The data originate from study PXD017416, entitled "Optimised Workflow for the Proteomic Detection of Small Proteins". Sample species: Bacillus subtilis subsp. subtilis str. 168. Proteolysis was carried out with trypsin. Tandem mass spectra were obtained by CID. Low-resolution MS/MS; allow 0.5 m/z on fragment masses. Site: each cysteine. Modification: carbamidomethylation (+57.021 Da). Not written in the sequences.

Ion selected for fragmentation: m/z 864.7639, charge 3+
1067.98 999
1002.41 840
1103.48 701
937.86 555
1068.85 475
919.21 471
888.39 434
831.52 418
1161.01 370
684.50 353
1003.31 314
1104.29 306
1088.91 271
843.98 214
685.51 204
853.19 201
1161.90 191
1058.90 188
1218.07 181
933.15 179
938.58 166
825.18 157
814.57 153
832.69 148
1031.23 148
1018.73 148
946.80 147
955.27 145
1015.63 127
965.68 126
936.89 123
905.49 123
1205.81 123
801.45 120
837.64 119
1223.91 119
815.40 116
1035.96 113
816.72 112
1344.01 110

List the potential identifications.
TGNDAMEVFEQALKNIM(+15.99)PVLEVK
How sure: 99%

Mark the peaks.
y18 2+	1067.98
y17 2+	1002.41
y19 2+	1103.48
y16 2+	937.86
y15 2+	888.39
y7	831.52
y20 2+	1161.01
y6	684.50
y6 iso1	685.51
y21 2+	1218.07
b15 2+	825.18
y14 2+ or y7-NH3	814.57
y7 iso1	832.69
b17 2+	955.27
b8-NH3	801.45
b22 2+	1223.91

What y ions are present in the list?
y6, y7, y15, y16, y17, y18, y19, y20 and y21.